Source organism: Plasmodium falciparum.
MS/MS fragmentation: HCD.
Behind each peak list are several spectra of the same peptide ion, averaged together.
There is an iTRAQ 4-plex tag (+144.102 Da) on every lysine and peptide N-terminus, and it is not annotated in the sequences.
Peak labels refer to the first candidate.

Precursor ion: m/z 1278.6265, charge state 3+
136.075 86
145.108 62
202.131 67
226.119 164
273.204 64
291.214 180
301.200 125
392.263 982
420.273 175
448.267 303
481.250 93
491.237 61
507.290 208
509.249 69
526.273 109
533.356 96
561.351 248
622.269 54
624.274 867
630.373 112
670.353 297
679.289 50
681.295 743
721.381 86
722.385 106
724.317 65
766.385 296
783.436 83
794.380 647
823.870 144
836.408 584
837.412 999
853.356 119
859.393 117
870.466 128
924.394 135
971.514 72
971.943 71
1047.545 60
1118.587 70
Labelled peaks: 392.263 is y2; 624.274 is b4; 681.295 is b5; 794.380 is b6; 670.353 is y4; 766.385 is a6; 507.290 is y3; 291.214 is y1; 226.119 is internal PQ; 823.870 is b13^2+; 870.466 is y6; 859.393 is b14^2+; 481.250 is a3; 136.075 is imm. Y; 783.436 is y5; 971.514 is y7; 971.943 is b16^2+; 1118.587 is y8; 509.249 is b3; 724.317 is internal PNNFNH; 273.204 is y1-H2O; 145.108 is intact tag; 491.237 is b3-H2O
Best candidate: NSYDGIPNNFNHEAPQLIGNNYVFTSIYDTK
Assignment confidence: confident, 99%
Chemical formula: C167[13C]6H253N43[15N]2O54
Explained intensity: 62%
Backbone bonds with an ion: 15 of 30